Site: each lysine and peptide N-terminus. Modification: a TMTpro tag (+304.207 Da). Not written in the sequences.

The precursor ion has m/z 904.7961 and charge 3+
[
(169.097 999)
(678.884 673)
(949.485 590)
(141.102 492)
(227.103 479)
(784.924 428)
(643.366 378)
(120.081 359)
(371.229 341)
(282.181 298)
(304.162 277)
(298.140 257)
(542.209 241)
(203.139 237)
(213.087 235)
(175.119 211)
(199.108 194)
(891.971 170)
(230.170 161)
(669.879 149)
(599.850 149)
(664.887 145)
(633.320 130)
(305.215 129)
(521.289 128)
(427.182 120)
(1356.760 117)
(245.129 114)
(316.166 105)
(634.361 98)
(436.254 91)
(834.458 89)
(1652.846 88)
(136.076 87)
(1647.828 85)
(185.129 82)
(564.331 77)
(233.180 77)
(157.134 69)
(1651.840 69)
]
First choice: TDKSSASAPDVDDPEAFPALA (firm)
Molecular formula: C106[13C]14H188N24[15N]4O42
Calculated monoisotopic mass: 2711.3787 Da
Matched intensity: 84%
Backbone bonds with an ion: 11 of 20
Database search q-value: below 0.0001
Source protein: SERPINE1 mRNA-binding protein 1 (SERBP1, Q8NC51)
Residues: 388-408
Observed mass: 2711.366 Da
Order taken from the database: T1-D2, K3-S5, P9-D10, P14-F17, P18-A19, L20-A21
What each peak is: 169.10: AP internal | 678.88: b8++ | 949.49: b13++ | 141.10: AP-CO internal | 227.10: PE internal | 784.92: b10++ | 643.37: b7++ | 120.08: Imm-F | 371.23: y4 | 282.18: PAL internal | 298.14: PEA internal | 542.21: PDVDD internal | 203.14: y2 | 213.09: PD internal | 199.11: PE-CO internal | 891.97: b12++ | 669.88: b8-H2O++ | 599.85: b6++ | 305.22: whole tag | 521.29: b2 | 427.18: PDVD internal | 1356.76: b8 | 245.13: FP internal | 316.17: AFP internal | 634.36: b7-H2O++ | 834.46: b11++ | 185.13: y2-H2O | 564.33: b5++

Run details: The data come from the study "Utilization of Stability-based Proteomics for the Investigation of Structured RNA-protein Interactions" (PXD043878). The sample under study is from Homo sapiens. Recorded for this sample: strain: LNCaP; material: nuclear lysate. For digestion, trypsin was used. MS/MS on Orbitrap Exploris 480, fragmentation by HCD.